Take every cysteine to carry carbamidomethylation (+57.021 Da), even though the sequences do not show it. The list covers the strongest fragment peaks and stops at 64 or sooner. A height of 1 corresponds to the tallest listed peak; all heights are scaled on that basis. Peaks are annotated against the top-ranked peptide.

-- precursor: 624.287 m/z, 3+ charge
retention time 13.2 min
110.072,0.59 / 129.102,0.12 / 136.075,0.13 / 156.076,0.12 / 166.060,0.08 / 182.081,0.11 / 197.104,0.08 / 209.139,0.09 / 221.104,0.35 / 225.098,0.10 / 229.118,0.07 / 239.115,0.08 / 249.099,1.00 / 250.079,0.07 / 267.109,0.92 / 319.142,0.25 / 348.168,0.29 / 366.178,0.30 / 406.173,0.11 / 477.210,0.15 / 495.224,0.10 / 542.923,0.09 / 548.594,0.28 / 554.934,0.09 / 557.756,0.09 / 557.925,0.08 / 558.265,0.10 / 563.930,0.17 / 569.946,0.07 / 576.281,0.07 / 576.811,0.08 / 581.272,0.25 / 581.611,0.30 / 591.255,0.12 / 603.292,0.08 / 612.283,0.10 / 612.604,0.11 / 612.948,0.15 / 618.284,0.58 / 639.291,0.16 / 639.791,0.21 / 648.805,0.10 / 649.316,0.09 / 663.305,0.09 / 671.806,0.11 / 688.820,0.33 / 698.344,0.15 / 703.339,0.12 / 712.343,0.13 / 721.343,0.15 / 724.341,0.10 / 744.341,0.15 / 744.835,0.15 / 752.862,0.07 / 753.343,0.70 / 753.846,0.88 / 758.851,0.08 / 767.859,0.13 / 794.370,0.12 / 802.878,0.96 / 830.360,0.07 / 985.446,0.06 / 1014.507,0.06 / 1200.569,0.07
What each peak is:
y1: 182.081
y2: 319.142
y3: 406.173
y5: 591.255
y9++: 557.756
y10++: 639.291
y11++: 688.820
y12++: 753.343
y13++: 802.878
y14+++: 581.272
b2: 267.109
b3: 366.178
b4: 495.224
y12-H2O++: 744.341
y12-NH3++: 744.835
y13-NH3++: 794.370
b2-H2O: 249.099
b3-H2O: 348.168
b4-H2O: 477.210
b5-H2O: 576.281
b12-H2O++: 724.341
b13-H2O++: 767.859
a2: 239.115
parent-H2O+++: 618.284
int SH-CO: 197.104
int SH: 225.098
int VE: 229.118
H immonium: 110.072
Y immonium: 136.075
y14+++ iso1: 581.611
y10++ iso1: 639.791
y12++ iso1: 753.846
First choice: EHVEVYERTHGQSHY (high)
Calculated mass: 1869.8394 Da
Matched intensity: 73%
Precursor neutral mass: 1869.839 Da
Residues whose order the peaks leave open: E7-H10, G11-Q12

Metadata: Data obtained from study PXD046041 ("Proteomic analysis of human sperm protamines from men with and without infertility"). Organism(s): Homo sapiens. Recorded for this sample: material: sperm; extract: acid-extracted protamines, gel bands of protamine 1 and 2. Enzyme used for proteolysis: chymotrypsin. Instrument for these spectra: Orbitrap Fusion Lumos.